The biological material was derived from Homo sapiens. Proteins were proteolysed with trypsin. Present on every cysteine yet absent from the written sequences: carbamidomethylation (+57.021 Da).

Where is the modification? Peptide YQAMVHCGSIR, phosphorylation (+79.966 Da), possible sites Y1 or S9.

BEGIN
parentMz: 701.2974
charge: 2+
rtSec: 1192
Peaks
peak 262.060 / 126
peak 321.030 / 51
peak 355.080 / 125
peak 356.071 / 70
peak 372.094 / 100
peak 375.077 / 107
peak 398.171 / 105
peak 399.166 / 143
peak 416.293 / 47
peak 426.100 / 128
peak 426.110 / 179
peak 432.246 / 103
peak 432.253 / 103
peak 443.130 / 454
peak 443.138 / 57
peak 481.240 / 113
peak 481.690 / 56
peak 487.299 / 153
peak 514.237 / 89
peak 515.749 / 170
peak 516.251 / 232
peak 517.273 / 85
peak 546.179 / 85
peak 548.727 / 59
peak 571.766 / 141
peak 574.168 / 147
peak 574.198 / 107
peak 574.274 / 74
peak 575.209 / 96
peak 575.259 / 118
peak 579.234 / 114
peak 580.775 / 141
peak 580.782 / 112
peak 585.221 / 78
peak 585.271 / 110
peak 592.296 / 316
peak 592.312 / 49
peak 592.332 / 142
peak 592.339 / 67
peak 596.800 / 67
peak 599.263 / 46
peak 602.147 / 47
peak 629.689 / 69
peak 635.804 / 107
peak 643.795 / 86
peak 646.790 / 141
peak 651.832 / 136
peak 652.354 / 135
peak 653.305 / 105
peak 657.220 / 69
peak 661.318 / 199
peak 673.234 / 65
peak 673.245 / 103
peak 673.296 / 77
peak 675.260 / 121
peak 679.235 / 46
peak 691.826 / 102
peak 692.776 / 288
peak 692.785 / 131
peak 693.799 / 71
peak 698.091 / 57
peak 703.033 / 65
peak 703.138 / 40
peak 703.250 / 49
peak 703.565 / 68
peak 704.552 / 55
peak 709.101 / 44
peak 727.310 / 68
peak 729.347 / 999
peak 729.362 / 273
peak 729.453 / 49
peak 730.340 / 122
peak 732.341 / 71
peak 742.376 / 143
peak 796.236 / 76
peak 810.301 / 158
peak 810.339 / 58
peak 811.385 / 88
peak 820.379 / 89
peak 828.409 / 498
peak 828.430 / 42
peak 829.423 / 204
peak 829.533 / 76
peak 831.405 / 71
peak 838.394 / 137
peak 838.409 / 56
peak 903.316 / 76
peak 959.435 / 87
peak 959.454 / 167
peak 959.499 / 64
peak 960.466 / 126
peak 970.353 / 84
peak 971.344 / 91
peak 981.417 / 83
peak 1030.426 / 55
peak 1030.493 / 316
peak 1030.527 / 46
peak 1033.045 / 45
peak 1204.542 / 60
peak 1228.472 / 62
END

When tested against b3 at 443.130, y6 at 729.347 and y7 at 828.409, the placement at Y1 holds and the placement at S9 does not. The position is Y1, as in Y(+79.97)QAMVHCGSIR.

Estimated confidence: confident
Annotation: y6 at 729.347, y7 at 828.409, b3 at 443.130, y5 at 592.296, y9 at 1030.493, b3-NH3 at 426.110, y9 2+ at 515.749, y8 at 959.454, b6 at 810.301, b4 at 574.168, parent-NH3 2+ at 692.785, y5-NH3 at 575.259, y4 at 432.253, b5 at 673.245, b2 at 372.094, y7-NH3 at 811.385, a4 at 546.179, y5-H2O at 574.274